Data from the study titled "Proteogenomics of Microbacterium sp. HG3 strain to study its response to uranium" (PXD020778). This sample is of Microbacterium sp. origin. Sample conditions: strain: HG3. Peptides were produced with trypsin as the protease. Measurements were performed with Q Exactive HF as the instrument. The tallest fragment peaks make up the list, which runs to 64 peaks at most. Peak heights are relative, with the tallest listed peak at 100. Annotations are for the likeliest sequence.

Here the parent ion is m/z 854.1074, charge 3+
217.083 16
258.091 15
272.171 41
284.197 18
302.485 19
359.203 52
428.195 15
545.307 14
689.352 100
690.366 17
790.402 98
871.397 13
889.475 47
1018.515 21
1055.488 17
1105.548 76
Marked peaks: [(272.171, "y2 +PR"), (359.203, "y3 +S"), (545.307, "y5 +SV"), (689.352, "y7 +GS"), (790.402, "y8 +T"), (889.475, "y9 +V"), (1018.515, "y10 +E"), (1105.548, "y11 +S"), (284.197, "b3 +GII"), (217.083, "internal-TD"), (258.091, "internal-PC(cam)"), (428.195, "internal-IPC(cam)G")]
Candidate: GIIPC(cam)GITDAGVTTVSEVTGSSVSPR (confidence 90%)
Modifications: carbamidomethylation on C5
Formula: C107H182N30O40S
Precursor error: +6.0 ppm
Bonds covered: 9 of 25
Neutral mass: 2559.300 Da